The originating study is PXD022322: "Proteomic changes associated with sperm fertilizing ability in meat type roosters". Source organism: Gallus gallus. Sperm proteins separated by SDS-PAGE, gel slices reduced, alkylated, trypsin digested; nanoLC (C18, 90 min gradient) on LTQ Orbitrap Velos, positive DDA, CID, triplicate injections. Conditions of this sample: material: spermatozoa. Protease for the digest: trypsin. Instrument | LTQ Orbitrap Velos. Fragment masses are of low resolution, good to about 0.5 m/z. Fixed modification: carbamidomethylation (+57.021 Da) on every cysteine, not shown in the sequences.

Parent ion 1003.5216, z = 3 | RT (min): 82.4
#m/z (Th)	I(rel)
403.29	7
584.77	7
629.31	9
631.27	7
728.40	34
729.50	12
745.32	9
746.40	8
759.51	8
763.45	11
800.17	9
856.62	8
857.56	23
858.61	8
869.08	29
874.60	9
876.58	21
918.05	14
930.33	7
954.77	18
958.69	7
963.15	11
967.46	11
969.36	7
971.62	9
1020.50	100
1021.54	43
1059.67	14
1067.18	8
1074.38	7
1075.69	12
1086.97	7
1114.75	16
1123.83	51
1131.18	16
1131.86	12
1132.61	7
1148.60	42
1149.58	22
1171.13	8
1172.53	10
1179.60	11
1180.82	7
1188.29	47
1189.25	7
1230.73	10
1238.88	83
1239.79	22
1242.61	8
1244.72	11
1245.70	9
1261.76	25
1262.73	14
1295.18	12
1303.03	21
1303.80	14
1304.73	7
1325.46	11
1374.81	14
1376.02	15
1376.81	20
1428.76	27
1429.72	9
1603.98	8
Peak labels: y3 (403.29), y6 (728.40), y7 (857.56), y9 (1148.60), y10 (1261.76), y11 (1374.81), y18^2+ (1059.67), y20^2+ (1123.83), y21^2+ (1188.29), y22^2+ (1238.88), y23^2+ (1303.03), y23^3+ (869.08), y24^3+ (918.05), b6 (763.45), b16^2+ (874.60), y10-17 (1244.72), y20-18^2+ (1114.75), b6-18 (745.32), b14-18^2+ (759.51), y8 or b9 (1020.50), y6 M+1 (729.50), y9 M+1 (1149.58), y10-17 M+1 (1245.70), y10 M+1 (1262.73)
Best hit: EQFKTEGAETTALEVILKYEPIDEVR 0.99
PTMs: none; Bond coverage: 12 of 25; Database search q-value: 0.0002; Protein's organism: Gallus gallus; Neutral mass: 3007.543 Da; Order not fixed by the main ion series: E1-Q2, G7-A8, E9-V15, K18-Y19, P21-D23, E24-R26